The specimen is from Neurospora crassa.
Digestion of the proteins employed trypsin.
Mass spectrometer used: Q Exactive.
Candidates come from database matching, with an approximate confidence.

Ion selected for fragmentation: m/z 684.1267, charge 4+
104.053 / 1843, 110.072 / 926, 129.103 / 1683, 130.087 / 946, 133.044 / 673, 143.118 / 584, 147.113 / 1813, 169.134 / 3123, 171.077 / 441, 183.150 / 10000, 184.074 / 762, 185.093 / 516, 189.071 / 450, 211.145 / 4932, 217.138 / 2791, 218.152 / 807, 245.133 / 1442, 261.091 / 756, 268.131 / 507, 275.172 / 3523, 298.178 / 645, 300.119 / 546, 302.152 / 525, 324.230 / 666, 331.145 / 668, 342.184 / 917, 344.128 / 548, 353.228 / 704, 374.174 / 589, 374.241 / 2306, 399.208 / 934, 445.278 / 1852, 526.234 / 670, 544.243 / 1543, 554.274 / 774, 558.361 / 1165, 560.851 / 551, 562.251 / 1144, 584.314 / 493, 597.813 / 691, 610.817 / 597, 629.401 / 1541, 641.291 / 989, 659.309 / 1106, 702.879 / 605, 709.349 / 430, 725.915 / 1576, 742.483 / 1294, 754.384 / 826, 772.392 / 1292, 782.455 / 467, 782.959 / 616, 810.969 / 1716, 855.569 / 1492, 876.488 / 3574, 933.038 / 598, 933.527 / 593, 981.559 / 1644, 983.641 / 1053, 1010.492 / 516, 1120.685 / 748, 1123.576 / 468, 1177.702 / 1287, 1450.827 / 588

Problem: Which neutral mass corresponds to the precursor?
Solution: The m/z less the proton mass (1.00728), all multiplied by 4, is 2732.478 Da.

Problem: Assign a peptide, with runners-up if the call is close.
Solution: LMETSPIPIMGIC(+57.02)LGHQLLALAVGAK
ID confidence: 99%

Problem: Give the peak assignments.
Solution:
- y1, 147.113
- y2, 218.152
- y3, 275.172
- y4, 374.241
- y5, 445.278
- y6, 558.361
- y7, 629.401
- y8, 742.483
- y9, 855.569
- y11, 1120.685
- y11^2, 560.851
- y12, 1177.702
- y14, 1450.827
- y14^2, 725.915
- y15^2, 782.455
- y16^2, 810.969
- y17^2, 876.488
- y18^2, 933.038
- y19^2, 981.559
- b2, 245.133
- b3, 374.174
- b5, 562.251
- b6, 659.309
- b7, 772.392
- y1-H2O, 129.103
- y1-NH3, 130.087
- b5-H2O, 544.243
- b6-H2O, 641.291
- b7-H2O, 754.384
- a2, 217.138
- int PI-CO, 183.150
- int SP, 185.093
- int MG, 189.071
- int PI, 211.145
- int ME, 261.091
- int SPI, 298.178
- int IMG, 302.152
- int IPI, 324.230
- int GIC(+57.02), 331.145
- int PIM, 342.184
- int PIMG, 399.208
- imm(M), 104.053
- imm(H), 110.072
- imm(C(cam)), 133.044
- y15^2 13C, 782.959